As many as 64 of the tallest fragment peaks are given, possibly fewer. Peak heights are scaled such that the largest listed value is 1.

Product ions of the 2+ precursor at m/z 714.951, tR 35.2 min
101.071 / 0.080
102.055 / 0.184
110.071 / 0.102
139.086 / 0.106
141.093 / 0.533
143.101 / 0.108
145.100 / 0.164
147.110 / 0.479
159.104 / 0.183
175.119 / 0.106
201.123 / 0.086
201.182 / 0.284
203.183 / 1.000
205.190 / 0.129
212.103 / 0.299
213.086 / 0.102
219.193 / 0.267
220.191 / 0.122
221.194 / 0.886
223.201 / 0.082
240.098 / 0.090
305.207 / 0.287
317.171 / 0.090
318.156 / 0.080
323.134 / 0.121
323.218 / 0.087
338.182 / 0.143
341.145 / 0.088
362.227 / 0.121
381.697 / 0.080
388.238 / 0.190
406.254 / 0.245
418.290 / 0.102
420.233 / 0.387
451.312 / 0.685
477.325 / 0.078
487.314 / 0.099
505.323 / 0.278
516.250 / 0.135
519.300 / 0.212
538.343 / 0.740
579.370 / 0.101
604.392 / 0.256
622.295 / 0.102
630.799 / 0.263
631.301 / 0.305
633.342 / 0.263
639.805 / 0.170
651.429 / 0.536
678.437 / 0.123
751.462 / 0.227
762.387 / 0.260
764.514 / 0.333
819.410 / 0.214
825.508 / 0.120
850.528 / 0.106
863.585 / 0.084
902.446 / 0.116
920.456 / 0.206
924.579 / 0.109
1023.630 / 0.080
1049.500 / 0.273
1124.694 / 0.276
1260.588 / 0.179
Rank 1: (itraq8)-TVVFVQK(itraq8)
Certainty: 99%
PTMs: an iTRAQ 8-plex tag on the N-terminus and an iTRAQ 8-plex tag on K7; Share of listed intensity explained: 20%; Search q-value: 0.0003; Neutral mass: 1427.887 Da; Order taken from the database: none
Ion assignments: 101.07 Q immonium, 305.21 intact tag, 406.25 b(1), 451.31 y(1), 477.33 a(2), 487.31 b(2)-H2O, 505.32 b(2), 579.37 y(2), 604.39 b(3), 678.44 y(3), 751.46 b(4), 825.51 y(4), 850.53 b(5), 924.58 y(5), 1023.63 y(6)

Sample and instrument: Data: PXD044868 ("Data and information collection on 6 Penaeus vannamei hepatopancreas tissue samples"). Sample from Penaeus vannamei. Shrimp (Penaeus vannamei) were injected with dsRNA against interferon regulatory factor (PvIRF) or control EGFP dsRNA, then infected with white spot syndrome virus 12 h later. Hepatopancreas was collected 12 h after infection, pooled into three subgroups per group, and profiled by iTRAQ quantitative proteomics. Conditions of this sample: material: hepatopancreas; treatment: white spot syndrome virus infection; time: 12 h post infection. The proteins were cleaved with trypsin. Tandem mass spectra were obtained on Q Exactive HF.